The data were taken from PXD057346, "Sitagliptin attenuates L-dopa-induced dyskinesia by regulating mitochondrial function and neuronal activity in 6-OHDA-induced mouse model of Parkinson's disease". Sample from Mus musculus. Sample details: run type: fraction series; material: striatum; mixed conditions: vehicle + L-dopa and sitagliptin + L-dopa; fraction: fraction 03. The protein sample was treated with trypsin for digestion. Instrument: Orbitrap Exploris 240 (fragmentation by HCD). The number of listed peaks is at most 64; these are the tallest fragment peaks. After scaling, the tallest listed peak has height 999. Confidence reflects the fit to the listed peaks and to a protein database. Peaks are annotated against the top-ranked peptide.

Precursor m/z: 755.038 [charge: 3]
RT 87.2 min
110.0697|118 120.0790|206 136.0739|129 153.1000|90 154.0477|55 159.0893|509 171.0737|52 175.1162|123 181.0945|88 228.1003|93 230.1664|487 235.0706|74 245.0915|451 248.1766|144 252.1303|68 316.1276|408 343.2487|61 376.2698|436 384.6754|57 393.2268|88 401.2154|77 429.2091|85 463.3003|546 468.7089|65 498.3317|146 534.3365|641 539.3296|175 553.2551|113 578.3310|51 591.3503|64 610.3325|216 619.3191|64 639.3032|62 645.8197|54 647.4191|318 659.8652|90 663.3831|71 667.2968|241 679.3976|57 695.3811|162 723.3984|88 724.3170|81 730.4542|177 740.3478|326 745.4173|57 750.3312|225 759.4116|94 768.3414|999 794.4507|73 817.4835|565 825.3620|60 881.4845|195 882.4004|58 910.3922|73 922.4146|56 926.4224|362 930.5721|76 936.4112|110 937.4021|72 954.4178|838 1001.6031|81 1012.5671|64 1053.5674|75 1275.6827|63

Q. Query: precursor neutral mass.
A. Computed: 2262.092 Da. Method: (m/z − 1.00728) × 3.

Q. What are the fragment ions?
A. y1 (376.2698), y2 (463.3003), y3 (534.3365), y4 (647.4191), y5 (794.4507), y6 (881.4845), b1 (393.2268), b2 (553.2551), b3 (667.2968), b4 (768.3414), b5 (954.4178), y5-CH4SO (730.4542), y6-CH4SO (817.4835), y7-CH4SO (930.5721), y8-CH4SO (1001.6031), b4-H2O (750.3312), b5-H2O (936.4112), a3 (639.3032), a4 (740.3478), a5 (926.4224), internal SM(ox) (235.0706), internal PM(ox) (245.0915), internal PM(ox)A (316.1276), internal PM(ox)AI (429.2091), immonium Y (136.0739), immonium W (159.0893), cleaved tag (230.1664)

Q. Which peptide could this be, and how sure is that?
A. (tmt)-YC(cam)NTWPM(ox)AISM(ox)LASK(tmt)
Confidence in the match: 0.99

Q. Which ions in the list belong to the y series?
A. y1, y2, y3, y4, y5 and y6.

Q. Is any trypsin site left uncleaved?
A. No site was missed.